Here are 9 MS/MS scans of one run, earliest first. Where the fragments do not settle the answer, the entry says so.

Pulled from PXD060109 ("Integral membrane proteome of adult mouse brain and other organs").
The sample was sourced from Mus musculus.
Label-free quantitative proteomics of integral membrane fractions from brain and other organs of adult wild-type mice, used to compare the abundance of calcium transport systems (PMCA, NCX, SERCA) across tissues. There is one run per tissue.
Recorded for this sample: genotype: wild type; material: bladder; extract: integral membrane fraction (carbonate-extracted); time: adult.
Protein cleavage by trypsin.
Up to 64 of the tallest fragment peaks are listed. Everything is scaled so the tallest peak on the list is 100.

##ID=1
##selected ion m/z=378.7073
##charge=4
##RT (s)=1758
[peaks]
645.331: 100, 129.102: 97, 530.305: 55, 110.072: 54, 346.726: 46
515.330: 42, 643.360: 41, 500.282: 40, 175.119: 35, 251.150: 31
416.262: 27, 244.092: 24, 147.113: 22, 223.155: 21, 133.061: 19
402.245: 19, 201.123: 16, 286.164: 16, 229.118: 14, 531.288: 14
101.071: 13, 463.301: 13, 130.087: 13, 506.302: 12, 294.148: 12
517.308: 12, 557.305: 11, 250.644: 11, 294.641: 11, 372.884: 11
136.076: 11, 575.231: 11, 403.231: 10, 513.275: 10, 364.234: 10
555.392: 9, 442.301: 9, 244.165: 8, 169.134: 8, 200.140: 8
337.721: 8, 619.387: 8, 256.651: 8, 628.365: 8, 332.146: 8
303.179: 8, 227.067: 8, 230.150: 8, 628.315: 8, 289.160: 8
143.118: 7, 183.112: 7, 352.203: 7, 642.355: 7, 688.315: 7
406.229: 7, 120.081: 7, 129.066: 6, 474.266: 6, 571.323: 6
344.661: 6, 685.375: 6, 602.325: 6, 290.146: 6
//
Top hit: IHH[+57.0215]DQPVKPLDR
ID confidence: 0.50
Close rivals: IHHD[+57.0215]QPVKPLDR [0.20]
The site of the modification is ambiguous.
Neutral mass: 1510.800 Da
Fragment ions (top candidate): 110.07 = imm. H; 500.28 = y4; 175.12 = y1; 251.15 = b2; 223.16 = a2; 101.07 = imm. Q; 250.64 = y4++; 575.23 = internal-HH[+57.0215]DQ; 403.23 = y3; 688.32 = b5; 344.66 = b5++; 290.15 = y2

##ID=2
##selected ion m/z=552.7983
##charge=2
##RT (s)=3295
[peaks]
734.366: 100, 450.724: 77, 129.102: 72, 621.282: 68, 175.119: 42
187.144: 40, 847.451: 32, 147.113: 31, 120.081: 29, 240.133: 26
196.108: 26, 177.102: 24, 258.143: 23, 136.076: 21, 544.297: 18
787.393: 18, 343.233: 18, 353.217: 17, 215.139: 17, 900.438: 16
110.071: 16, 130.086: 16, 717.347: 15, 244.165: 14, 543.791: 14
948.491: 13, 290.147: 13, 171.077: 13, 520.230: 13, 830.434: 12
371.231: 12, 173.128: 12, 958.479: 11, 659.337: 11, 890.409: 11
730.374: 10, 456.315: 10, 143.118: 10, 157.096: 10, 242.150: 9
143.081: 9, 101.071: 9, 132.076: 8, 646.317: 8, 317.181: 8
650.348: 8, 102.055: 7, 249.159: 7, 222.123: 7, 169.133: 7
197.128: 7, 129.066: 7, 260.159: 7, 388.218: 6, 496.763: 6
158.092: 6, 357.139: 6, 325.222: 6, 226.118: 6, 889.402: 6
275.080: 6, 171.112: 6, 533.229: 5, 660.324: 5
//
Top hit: [+27.9949]-KTILTTEDR
ID confidence: 0.60
Close rivals: K[+27.9949]TILTTEDR [0.20]; KT[+27.9949]ILTTEDR [0.05]
The site of the modification is ambiguous.
Protein: Flavin-containing monooxygenase 5 (Fmo5, P97872)
Position in protein: 486-494
Neutral mass: 1103.582 Da
Fragment ions (top candidate): 734.37 = y6; 129.10 = a1; 621.28 = y5; 175.12 = y1; 187.14 = internal-TI-CO; 847.45 = y7; 240.13 = b2-H2O; 258.14 = b2; 544.30 = parent-H2O++ M+1; 343.23 = a3; 353.22 = b3-H2O; 215.14 = internal-TI; 717.35 = y6-NH3; 543.79 = parent-H2O++; 948.49 = y8; 290.15 = y2; 520.23 = y4; 830.43 = y7-NH3; 371.23 = b3; 157.10 = b1; 102.06 = imm. E; 197.13 = internal-TI-H2O; 158.09 = y1-NH3

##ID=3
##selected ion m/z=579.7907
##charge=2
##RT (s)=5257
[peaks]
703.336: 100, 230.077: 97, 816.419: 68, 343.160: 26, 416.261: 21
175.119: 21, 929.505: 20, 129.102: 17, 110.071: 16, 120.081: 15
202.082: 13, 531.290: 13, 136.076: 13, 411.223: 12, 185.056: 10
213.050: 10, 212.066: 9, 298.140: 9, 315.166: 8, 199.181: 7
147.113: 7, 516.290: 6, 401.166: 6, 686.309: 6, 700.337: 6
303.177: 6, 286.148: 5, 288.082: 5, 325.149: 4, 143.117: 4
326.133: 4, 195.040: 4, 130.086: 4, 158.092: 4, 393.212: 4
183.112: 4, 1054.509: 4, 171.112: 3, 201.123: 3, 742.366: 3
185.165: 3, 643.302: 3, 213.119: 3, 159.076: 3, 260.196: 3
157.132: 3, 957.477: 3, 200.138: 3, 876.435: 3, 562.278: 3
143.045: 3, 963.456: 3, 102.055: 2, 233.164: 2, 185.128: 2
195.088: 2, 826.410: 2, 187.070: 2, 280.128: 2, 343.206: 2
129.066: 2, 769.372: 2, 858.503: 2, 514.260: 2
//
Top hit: DNLID[+57.0215]DLQR
ID confidence: 0.75
Neutral mass: 1157.567 Da
Fragment ions: 703.34 = y5; 230.08 = b2; 816.42 = y6; 343.16 = b3; 416.26 = y3; 175.12 = y1; 929.51 = y7; 202.08 = a2; 531.29 = y4; 213.05 = b2-NH3; 212.07 = b2-H2O; 315.17 = a3; 401.17 = internal-ID[+57.0215]D; 686.31 = y5-NH3; 303.18 = y2; 286.15 = y2-NH3; 288.08 = internal-D[+57.0215]D; 325.15 = b3-H2O; 326.13 = b3-NH3; 158.09 = y1-NH3; 514.26 = y4-NH3

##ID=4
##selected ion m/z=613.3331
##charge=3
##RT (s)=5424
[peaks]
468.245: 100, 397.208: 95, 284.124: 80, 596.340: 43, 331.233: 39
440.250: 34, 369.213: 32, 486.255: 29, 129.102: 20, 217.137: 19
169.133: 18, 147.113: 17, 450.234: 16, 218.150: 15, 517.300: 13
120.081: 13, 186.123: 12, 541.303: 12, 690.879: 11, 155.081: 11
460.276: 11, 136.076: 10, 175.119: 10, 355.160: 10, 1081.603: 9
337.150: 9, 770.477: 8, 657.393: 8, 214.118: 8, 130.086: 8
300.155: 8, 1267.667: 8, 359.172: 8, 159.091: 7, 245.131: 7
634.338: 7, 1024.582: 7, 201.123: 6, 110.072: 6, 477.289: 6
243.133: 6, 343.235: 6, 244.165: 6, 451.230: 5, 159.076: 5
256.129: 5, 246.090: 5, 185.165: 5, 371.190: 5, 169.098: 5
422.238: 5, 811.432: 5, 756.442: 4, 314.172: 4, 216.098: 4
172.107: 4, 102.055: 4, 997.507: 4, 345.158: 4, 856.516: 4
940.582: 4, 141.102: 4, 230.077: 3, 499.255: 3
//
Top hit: IMNVIGEPIDE[+57.0215]RGPIK
ID confidence: 0.35
Neutral mass: 1836.977 Da
Fragment ions: 129.10 = y1-H2O; 217.14 = a2; 147.11 = y1; 541.30 = y9++; 690.88 = y12++; 1081.60 = y9; 130.09 = y1-NH3; 1267.67 = y11; 359.17 = b3; 245.13 = b2; 634.34 = y11++; 756.44 = y6; 102.06 = imm. E

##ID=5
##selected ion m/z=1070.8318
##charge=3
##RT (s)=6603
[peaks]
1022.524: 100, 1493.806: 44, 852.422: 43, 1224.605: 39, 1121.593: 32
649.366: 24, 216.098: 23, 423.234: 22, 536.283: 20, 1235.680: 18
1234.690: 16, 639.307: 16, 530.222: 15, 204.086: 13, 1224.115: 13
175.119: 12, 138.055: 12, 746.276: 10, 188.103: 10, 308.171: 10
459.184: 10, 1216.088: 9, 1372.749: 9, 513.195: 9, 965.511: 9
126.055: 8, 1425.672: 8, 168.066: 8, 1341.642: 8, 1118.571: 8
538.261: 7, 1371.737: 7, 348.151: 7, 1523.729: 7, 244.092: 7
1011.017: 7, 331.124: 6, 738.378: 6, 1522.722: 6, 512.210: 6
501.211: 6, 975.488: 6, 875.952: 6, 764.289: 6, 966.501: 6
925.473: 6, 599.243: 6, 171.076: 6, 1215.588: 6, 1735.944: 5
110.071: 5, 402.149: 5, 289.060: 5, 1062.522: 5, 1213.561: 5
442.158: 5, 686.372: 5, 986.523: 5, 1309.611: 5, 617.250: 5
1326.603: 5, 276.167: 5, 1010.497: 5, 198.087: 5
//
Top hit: NTDQASM[+15.9949]PDNTAAQKVC[+47.9847]HLVGINVTDFTR
ID confidence: 0.80
Neutral mass: 3209.474 Da
Fragment ions: 1022.52 = y9; 852.42 = y7; 1121.59 = y10; 216.10 = b2; 423.23 = y3; 1234.69 = y11; 639.31 = y5; 530.22 = b5; 1224.12 = y22++; 175.12 = y1; 746.28 = b7-H2O; 188.10 = a2; 459.18 = b4; 1216.09 = y22-NH3++ M+1; 1372.75 = y12 M+1; 513.20 = b5-NH3; 965.51 = y8; 538.26 = y4; 1371.74 = y12; 1523.73 = y13 M+1; 244.09 = internal-DQ; 331.12 = b3; 738.38 = y6; 1522.72 = y13; 512.21 = b5-H2O; 501.21 = internal-VC[+47.9847]HL; 764.29 = b7; 599.24 = b6-H2O; 1215.59 = y22-NH3++; 110.07 = imm. H; 289.06 = internal-C[+47.9847]H; 442.16 = b4-NH3; 686.37 = y12++; 617.25 = b6; 276.17 = y2; 198.09 = b2-H2O

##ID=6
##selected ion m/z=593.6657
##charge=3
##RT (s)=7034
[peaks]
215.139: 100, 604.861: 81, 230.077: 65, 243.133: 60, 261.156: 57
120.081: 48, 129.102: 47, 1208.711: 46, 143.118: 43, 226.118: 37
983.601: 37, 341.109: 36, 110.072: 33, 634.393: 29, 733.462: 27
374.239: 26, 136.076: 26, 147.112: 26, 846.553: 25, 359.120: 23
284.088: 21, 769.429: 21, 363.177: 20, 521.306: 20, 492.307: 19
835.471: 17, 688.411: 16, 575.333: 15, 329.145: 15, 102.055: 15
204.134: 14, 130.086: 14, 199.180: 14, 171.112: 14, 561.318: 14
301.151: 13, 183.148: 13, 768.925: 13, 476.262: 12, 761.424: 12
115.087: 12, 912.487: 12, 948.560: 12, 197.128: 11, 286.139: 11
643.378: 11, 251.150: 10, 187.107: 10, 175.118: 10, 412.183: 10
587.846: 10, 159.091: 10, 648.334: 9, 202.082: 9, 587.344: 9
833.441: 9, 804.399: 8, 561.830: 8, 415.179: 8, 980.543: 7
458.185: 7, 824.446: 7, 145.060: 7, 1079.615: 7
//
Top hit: IED[+57.0215]GVPQHLVLFLGGK
ID confidence: 0.70
Neutral mass: 1777.975 Da
Fragment ions: 215.14 = a2; 604.86 = y11++; 230.08 = internal-D[+57.0215]G; 243.13 = b2; 261.16 = y3; 120.08 = imm. F; 129.10 = y1-H2O; 1208.71 = y11; 143.12 = internal-LG-CO; 226.12 = internal-PQ; 983.60 = y9; 341.11 = internal-ED[+57.0215]G-H2O; 110.07 = imm. H; 634.39 = y6; 733.46 = y7; 374.24 = y4; 147.11 = y1; 846.55 = y8; 359.12 = internal-ED[+57.0215]G; 769.43 = y14++ M+1; 363.18 = internal-PQH; 521.31 = y5; 492.31 = y9++; 688.41 = internal-PQHLVL; 329.15 = internal-D[+57.0215]GV; 102.06 = imm. E; 204.13 = y2; 130.09 = y1-NH3; 171.11 = internal-LG; 768.93 = y14++; 476.26 = internal-PQHL; 197.13 = internal-VP; 251.15 = internal-HL; 187.11 = y2-NH3; 202.08 = internal-D[+57.0215]G-CO; 833.44 = y15++; 415.18 = b3; 458.19 = internal-ED[+57.0215]GV; 824.45 = y15-H2O++

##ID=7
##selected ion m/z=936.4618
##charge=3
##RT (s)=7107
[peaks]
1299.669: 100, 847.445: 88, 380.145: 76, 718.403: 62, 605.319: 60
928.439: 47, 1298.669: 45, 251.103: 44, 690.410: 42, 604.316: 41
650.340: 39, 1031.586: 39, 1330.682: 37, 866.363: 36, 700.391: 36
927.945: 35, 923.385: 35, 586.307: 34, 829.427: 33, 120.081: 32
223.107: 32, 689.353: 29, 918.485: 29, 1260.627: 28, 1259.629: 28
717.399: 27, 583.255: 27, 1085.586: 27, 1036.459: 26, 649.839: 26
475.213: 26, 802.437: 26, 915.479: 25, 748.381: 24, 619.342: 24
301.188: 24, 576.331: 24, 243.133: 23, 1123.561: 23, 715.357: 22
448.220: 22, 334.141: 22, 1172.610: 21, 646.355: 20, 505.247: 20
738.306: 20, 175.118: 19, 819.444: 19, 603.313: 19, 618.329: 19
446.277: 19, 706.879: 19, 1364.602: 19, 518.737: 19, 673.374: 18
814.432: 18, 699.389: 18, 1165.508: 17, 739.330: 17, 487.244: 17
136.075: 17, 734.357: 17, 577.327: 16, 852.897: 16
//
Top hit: NHEEEVQGLEAQIASSGLTVEVDAPK[+57.0215]
ID confidence: 0.50
Close rivals: NHEEEVQGLEAQIASSGLTVEVD[+57.0215]APK [0.15]
The site of the modification is ambiguous.
Neutral mass: 2806.364 Da
Fragment ions (top candidate): 1330.68 = y13; 866.36 = b7; 923.39 = b8; 1260.63 = y12 M+1; 1259.63 = y12; 583.26 = b10++; 1085.59 = y10; 1036.46 = b9; 915.48 = y8; 301.19 = y2; 715.36 = y6; 1172.61 = y11; 738.31 = b6; 1364.60 = b12; 518.74 = b9++; 814.43 = y7; 1165.51 = b10; 487.24 = y4; 852.90 = b16-H2O++

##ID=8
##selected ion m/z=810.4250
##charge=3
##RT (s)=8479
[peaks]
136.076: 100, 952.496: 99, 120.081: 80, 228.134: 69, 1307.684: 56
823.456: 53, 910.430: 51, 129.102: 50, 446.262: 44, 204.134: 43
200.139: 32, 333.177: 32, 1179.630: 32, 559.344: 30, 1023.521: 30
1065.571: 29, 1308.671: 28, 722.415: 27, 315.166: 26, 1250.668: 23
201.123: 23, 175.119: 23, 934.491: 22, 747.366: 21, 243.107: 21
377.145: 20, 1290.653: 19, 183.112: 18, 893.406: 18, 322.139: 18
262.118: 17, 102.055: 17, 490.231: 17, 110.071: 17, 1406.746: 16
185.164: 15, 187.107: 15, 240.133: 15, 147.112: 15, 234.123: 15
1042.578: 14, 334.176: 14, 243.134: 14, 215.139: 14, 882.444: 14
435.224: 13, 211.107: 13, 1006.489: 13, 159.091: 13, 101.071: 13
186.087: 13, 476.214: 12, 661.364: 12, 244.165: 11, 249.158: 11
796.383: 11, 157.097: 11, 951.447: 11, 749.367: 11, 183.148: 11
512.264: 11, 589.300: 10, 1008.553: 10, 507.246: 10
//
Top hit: INFDVTGYIVGANIETYLLE[+57.0215]K
ID confidence: 0.60
Close rivals: INFDVTGYIVGANIETYLLEK[+57.0215] [0.10]
The site of the modification is ambiguous.
Neutral mass: 2428.253 Da
Fragment ions (top candidate): 136.08 = imm. Y; 952.50 = y7; 120.08 = imm. F; 228.13 = b2; 1307.68 = y11; 823.46 = y6; 910.43 = b8; 129.10 = y1-H2O; 446.26 = y3; 200.14 = a2; 333.18 = y2; 1179.63 = y9; 559.34 = y4; 1023.52 = b9; 1065.57 = y8; 722.42 = y5; 315.17 = y2-H2O; 1250.67 = y10; 201.12 = internal-VT; 934.49 = y7-H2O; 747.37 = b7; 243.11 = internal-GAN; 377.15 = internal-NFD; 1290.65 = y11-NH3; 183.11 = internal-VT-H2O; 893.41 = b8-NH3; 322.14 = internal-TGY; 262.12 = internal-NF; 102.06 = imm. E; 490.23 = b4; 1406.75 = y12; 147.11 = y1; 234.12 = internal-NF-CO; 334.18 = internal-GYI; 243.13 = internal-IE; 215.14 = internal-IE-CO; 435.22 = internal-TGYI; 211.11 = b2-NH3; 1006.49 = b9-NH3; 186.09 = internal-AN; 476.21 = internal-NFDV; 157.10 = internal-VG; 589.30 = b5; 507.25 = internal-IETY

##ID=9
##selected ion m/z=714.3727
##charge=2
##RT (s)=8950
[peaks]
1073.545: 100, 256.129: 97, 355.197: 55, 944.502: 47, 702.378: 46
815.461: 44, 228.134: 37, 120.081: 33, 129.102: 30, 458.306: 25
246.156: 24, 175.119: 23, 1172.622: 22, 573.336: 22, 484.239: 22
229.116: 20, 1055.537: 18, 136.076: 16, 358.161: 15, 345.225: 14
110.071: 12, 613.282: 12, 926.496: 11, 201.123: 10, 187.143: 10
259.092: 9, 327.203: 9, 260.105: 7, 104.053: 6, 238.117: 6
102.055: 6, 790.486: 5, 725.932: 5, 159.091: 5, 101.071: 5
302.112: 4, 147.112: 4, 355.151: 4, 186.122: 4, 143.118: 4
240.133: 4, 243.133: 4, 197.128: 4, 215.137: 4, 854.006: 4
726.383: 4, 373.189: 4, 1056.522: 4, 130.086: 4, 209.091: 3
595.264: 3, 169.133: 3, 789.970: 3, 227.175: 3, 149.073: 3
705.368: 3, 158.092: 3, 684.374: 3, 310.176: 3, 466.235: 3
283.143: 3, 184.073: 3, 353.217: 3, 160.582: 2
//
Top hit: [+27.9949]-NIVEEIEDLVAR
ID confidence: 0.90
Modified residues: formylation on the N-terminus
Theoretical neutral mass: 1426.7304 Da
Bonds covered: 10 of 11
Protein: Dolichyl-diphosphooligosaccharide--protein glycosyltransferase subunit 2 (Rpn2, Q9DBG6)
Position in protein: 179-190
Neutral mass: 1426.731 Da
Fragment ions: 1073.55 = y9; 256.13 = b2; 355.20 = b3; 944.50 = y8; 702.38 = y6; 815.46 = y7; 228.13 = a2; 458.31 = y4; 246.16 = y2; 175.12 = y1; 1172.62 = y10; 573.34 = y5; 484.24 = b4; 229.12 = internal-VE; 1055.54 = y9-H2O; 358.16 = internal-VEE; 345.23 = y3; 613.28 = b5; 926.50 = y8-H2O; 201.12 = internal-VE-CO; 259.09 = internal-EE; 327.20 = a3; 238.12 = b2-H2O; 102.06 = imm. E; 243.13 = internal-EI; 215.14 = internal-EI-CO; 1056.52 = y9-NH3; 705.37 = parent-H2O++; 158.09 = y1-NH3